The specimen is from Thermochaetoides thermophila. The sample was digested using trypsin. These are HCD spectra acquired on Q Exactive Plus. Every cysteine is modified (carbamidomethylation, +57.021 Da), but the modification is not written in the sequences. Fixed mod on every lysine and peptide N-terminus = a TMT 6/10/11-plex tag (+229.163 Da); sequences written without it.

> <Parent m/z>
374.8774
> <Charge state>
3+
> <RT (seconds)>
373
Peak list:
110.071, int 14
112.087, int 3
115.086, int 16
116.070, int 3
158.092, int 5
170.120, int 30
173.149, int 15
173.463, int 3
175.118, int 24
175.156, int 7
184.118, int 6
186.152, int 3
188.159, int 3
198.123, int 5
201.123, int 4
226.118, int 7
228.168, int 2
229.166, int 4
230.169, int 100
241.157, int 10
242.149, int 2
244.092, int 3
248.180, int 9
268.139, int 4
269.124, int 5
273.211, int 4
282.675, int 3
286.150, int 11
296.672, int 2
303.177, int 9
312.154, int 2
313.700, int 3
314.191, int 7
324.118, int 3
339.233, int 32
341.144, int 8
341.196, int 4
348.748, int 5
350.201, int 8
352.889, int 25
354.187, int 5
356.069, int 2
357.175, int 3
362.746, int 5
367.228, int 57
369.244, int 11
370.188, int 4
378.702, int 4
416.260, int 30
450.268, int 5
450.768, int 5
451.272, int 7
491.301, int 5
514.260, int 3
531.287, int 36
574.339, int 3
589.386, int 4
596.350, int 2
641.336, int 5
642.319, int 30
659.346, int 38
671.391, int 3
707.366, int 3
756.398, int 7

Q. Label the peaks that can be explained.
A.
y1 +R	175.118
y2 +Q	303.177
y3 +I	416.260
y4 +D	531.287
y5 +Q	659.346
y6 +P	756.398
y6^2	378.702
b1 +H	367.228
b1^2	184.118
b3^2 +PQ	296.672
b4 +D	707.366
b4^2	354.187
y1-17	158.092
y2-17	286.150
y4-17	514.260
y5-18	641.336
y5-17	642.319
y6-17^2	370.188
a1	339.233
int. PQ-28	198.123
int. PQ	226.118
int. IQ	242.149
int. QD	244.092
int. PQD	341.144
int. QDI	357.175
Imm-H	110.071
Imm-R-17	112.087
cleaved tag	230.169

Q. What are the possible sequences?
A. HPQDIQR (high, 99%)